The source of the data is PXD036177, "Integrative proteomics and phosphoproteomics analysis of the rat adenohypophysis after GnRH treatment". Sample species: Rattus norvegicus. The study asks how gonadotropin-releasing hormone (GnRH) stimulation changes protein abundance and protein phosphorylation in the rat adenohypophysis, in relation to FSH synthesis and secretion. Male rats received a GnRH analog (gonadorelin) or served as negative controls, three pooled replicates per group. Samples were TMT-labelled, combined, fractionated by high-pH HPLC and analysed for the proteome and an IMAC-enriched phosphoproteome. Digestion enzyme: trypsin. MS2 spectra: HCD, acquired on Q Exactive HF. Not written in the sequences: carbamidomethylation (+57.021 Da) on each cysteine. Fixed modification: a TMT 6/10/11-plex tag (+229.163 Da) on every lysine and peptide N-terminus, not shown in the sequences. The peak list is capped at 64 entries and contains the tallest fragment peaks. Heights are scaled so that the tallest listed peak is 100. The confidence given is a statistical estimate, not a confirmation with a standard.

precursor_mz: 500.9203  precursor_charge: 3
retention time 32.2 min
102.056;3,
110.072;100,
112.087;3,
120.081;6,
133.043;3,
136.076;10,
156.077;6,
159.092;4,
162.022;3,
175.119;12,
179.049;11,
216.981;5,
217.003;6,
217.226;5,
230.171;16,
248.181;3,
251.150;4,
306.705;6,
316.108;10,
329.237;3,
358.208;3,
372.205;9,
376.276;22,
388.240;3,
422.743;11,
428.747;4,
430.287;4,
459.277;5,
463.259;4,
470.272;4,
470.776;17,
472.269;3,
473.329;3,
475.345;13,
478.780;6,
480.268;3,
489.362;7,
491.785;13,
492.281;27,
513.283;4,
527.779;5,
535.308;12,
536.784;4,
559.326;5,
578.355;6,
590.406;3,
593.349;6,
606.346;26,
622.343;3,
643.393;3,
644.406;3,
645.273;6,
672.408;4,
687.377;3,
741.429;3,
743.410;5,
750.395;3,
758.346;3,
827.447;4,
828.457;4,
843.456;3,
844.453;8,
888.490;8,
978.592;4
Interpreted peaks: {"179.049": "y(1)", "316.108": "y(2)", "645.273": "y(5)", "758.346": "y(6)", "388.240": "b(2)", "535.308": "b(3)", "606.346": "b(4)", "743.410": "b(5)", "372.205": "b(5)(2+)", "428.747": "b(6)(2+)", "472.269": "b(7)(2+)", "536.784": "b(8)(2+)", "463.259": "b(7)-H2O(2+)", "527.779": "b(8)-H2O(2+)", "578.355": "a(4)", "251.150": "internal-HL", "102.056": "imm(E)", "110.072": "imm(H)", "120.081": "imm(F)", "133.043": "imm(C(cam))", "230.171": "intact tag"}
Possible sequences:
  GTFAHLSELHC (confidence 99%)
PTMs: only the fixed ones
Molecular formula: C63[13C]4H102N17[15N]O19S
Monoisotopic mass: 1499.7394 Da
Precursor mass error: -0.2 ppm
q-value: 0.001
Precursor neutral mass: 1499.739 Da
Cleavage: one end was not made by the enzyme